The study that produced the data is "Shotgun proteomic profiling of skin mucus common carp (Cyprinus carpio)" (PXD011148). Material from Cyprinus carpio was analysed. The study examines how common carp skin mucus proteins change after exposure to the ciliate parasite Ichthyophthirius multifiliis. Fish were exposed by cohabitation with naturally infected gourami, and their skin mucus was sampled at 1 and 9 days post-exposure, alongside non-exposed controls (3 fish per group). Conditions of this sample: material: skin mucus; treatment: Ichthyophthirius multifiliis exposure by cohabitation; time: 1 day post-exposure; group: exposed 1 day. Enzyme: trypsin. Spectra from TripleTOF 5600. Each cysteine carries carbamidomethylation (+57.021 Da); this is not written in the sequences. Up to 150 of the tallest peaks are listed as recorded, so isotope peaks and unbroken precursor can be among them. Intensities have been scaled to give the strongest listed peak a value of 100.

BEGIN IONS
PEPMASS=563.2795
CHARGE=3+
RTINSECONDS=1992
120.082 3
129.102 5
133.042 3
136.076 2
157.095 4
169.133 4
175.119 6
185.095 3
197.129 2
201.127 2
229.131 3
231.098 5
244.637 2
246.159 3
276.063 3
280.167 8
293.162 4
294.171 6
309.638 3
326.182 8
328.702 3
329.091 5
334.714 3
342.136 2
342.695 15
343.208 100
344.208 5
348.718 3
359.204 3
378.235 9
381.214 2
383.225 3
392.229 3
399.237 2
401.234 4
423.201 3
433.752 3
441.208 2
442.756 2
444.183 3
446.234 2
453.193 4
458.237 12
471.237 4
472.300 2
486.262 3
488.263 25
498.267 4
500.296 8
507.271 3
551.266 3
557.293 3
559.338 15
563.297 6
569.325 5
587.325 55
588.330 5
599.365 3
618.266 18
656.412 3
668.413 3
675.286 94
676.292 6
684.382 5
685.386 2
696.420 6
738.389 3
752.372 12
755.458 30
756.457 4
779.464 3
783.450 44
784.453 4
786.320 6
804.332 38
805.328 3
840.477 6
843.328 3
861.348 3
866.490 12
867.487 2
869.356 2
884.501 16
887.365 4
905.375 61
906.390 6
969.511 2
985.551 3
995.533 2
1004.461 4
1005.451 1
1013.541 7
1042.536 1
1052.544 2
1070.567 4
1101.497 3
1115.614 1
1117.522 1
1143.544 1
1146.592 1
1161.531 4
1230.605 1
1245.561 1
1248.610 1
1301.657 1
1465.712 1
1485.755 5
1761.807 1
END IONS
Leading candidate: SPFRVPVTEGCDPAR
Probability: 0.99
Modifications: only the fixed ones
Calculated mass: 1686.8148 Da
Precursor error: +1.1 ppm
Share of listed intensity explained: 84%
Bond coverage: 12 of 14
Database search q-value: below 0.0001
Order not shown by the fragments: S1-P2, F3-R4
Peak labels: 175.119 y1 | 246.159 y2 | 343.208 y3 | 458.237 y4 | 618.266 y5 | 309.638 y5++ | 675.286 y6 | 804.332 y7 | 905.375 y8 | 453.193 y8++ | 1004.461 y9 | 1101.497 y10 | 752.372 y13++ | 185.095 b2 | 488.263 b4 | 244.637 b4++ | 587.325 b5 | 294.171 b5++ | 684.382 b6 | 342.695 b6++ | 783.450 b7 | 392.229 b7++ | 884.501 b8 | 442.756 b8++ | 1013.541 b9 | 507.271 b9++ | 1070.567 b10 | 1230.605 b11 | 229.131 y2-NH3 | 326.182 y3-NH3 | 441.208 y4-NH3 | 786.320 y7-H2O | 887.365 y8-H2O | 444.183 y8-H2O++ | 471.237 b4-NH3 | 569.325 b5-H2O | 383.225 b7-H2O++ | 866.490 b8-H2O | 433.752 b8-H2O++ | 995.533 b9-H2O | 498.267 b9-H2O++ | 1052.544 b10-H2O | 157.095 a2 | 559.338 a5 | 755.458 a7 | 985.551 a9 | 169.133 VP-CO internal | 197.129 VP internal | 231.098 TE internal | 276.063 CD internal | 500.296 PFRV internal | 696.420 PFRVPV internal | 120.082 F immonium | 133.042 C(cam) immonium | 344.208 y3 isotope | 588.330 b5 isotope | 676.292 y6 isotope | 685.386 b6 isotope | 756.457 a7 isotope | 784.453 b7 isotope | 867.487 b8-H2O isotope